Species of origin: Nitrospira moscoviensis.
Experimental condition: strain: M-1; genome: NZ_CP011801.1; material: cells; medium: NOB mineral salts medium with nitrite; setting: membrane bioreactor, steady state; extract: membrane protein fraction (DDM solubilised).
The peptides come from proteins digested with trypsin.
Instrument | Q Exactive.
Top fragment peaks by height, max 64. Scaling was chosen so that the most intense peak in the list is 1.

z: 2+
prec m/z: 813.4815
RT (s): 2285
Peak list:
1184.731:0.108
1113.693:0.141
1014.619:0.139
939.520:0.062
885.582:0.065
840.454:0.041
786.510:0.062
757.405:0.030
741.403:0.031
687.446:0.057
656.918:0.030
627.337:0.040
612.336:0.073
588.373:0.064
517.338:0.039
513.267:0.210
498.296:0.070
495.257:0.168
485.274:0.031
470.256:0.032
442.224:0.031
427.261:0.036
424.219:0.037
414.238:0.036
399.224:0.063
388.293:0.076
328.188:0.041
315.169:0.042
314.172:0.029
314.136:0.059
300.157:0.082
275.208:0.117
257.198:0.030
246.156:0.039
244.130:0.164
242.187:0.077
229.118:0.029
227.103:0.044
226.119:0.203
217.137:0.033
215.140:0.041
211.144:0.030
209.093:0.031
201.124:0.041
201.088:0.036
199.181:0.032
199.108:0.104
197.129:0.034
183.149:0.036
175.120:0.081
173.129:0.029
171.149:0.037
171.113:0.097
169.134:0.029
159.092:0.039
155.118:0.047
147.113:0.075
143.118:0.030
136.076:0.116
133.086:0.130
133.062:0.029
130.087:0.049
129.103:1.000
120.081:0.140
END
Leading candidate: [Formyl]-GIDKAVEVVVAELKK - 0.85 or anything else - 0.15
Calculated monoisotopic mass: 1624.9400 Da
Mass error: +5.2 ppm
Share of listed intensity explained: 65%
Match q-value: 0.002
Taxon: Nitrospira moscoviensis
Neutral mass: 1624.948 Da
Stretches of unproven order: G1-I2
Assignments: 129.103 [y1-H2O], 130.087 [y1-NH3], 147.113 [y1], 171.113 [a2], 199.108 [b2], 257.198 [y2-H2O], 275.208 [y2], 300.157 [int(AVE)], 314.136 [b3], 314.172 [int(AEL)], 315.169 [int(DKA)], 328.188 [int(VEV)], 388.293 [y3], 399.224 [int(AVEV)], 414.238 [a4], 424.219 [b4-H2O], 442.224 [b4], 470.256 [b9++], 485.274 [a5], 495.257 [b5-H2O], 513.267 [b5], 517.338 [y4], 588.373 [y5], 612.336 [b6], 656.918 [y12++], 687.446 [y6], 786.510 [y7], 840.454 [b8], 885.582 [y8], 939.520 [b9], 1014.619 [y9], 1113.693 [y10], 1184.731 [y11]